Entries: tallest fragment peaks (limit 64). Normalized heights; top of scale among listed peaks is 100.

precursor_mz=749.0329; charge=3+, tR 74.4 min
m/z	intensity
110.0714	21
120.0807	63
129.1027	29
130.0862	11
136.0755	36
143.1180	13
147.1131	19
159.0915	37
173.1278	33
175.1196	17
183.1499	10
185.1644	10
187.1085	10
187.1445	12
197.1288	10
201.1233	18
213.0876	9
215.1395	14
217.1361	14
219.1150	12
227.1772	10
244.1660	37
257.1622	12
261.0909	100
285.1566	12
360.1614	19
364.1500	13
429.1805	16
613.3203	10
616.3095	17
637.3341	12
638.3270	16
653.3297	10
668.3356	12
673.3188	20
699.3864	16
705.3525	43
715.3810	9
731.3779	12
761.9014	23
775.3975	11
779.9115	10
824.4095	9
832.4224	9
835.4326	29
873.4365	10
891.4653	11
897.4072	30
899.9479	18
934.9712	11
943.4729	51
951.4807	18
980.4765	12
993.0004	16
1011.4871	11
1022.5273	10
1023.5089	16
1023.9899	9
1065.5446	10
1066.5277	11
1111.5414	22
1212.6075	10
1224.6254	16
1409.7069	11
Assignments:
| m/z | ion |
|---|---|
| 147.1131 | y1 +K |
| 244.1660 | y2 +P |
| 187.1085 | y3^2 +E |
| 673.3188 | y7 |
| 897.4072 | y9 +SH |
| 1111.5414 | y11 +TL |
| 1224.6254 | y12 +L |
| 1409.7069 | y14 +GQ |
| 705.3525 | y14^2 |
| 761.9014 | y15^2 +L |
| 835.4326 | y16^2 +F |
| 899.9479 | y17^2 +E |
| 943.4729 | y18^2 +S |
| 993.0004 | y19^2 +V |
| 1066.5277 | y20^2 +M(+15.99) |
| 261.0909 | b2 +(+42.01)-AM(+15.99) |
| 360.1614 | b3 +V |
| 129.1027 | y1-H2O |
| 130.0862 | y1-NH3 |
| 668.3356 | y13-NH3^2 |
| 429.1805 | b4-H2O |
| 173.1278 | int(LS-CO) |
| 187.1445 | int(LT-CO) |
| 197.1288 | int(LT-H2O) |
| 201.1233 | int(LS) |
| 215.1395 | int(LT) |
| 364.1500 | int(SEF) |
| 110.0714 | imm. H |
| 120.0807 | imm. F |
Best hit: (+42.01)-AM(+15.99)VSEFLGQLTLSHGGGEEPK
Confidence: 0.99
Elemental formula: C97H153N25O34S
Monoisotopic mass: 2244.0732 Da
Matched intensity: 61%
Backbone bonds with an ion: 14 of 20
Neutral mass: 2244.077 Da

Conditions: The sample derives from Scophthalmus maximus. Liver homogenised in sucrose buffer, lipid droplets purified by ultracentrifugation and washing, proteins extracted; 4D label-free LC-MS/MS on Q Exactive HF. Sample details: material: liver lipid droplets; time: 48 hours post-injection; treatment: PBS injection (control). enzyme=trypsin. The spectra come from Q Exactive HF, and fragmentation was by HCD.